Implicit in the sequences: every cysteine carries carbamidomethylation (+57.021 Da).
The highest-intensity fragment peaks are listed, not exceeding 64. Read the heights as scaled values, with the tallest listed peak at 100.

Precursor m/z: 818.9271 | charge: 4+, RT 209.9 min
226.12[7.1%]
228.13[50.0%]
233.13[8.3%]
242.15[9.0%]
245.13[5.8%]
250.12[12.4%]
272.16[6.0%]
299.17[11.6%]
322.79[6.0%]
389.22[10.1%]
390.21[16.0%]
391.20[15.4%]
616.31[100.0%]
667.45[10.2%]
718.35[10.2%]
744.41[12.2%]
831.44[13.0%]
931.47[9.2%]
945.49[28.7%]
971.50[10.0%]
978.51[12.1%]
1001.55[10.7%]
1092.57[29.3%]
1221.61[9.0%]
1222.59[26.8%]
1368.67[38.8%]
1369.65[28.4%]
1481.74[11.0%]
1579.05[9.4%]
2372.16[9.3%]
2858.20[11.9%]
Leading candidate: NLPYKGGNTLTGLALNYIFENSFKPEAGSR as its M+1 isotope
Confidence in the match: very likely, 90%
Mods: none; Molecular formula: C148H227N39O45; Calculated mass: 3270.6673 Da; Share of listed intensity explained: 67%; Protein's organism: Homo sapiens; Neutral mass: 3271.679 Da (M+1 peak); Residues the ladder does not order: N1-L2, P3-T9, L10-Y17, S22-F23, P25-E26, A27-R30
Labelled peaks: 616.31 is y6+, 228.13 is b2+, 1368.67 is y12+, 1092.57 is y10+, 945.49 is b9+, 390.21 is y4+, 391.20 is internal LNY, 744.41 is y7+, 978.51 is y9+, 299.17 is internal ALN, 1481.74 is y13+, 389.22 is internal PYK, 1221.61 is y11+, 242.15 is internal GLA, 272.16 is internal LTG, 245.13 is y2-NH3+

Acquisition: This one is from Homo sapiens. Experimental condition: material: colon mucosa biopsy; clinical group: rheumatoid arthritis, gastrointestinal healthy; method: label-free LC-MS/MS, Q Exactive Plus, positive DDA. Enzyme used for proteolysis: trypsin. Dissociation method: HCD.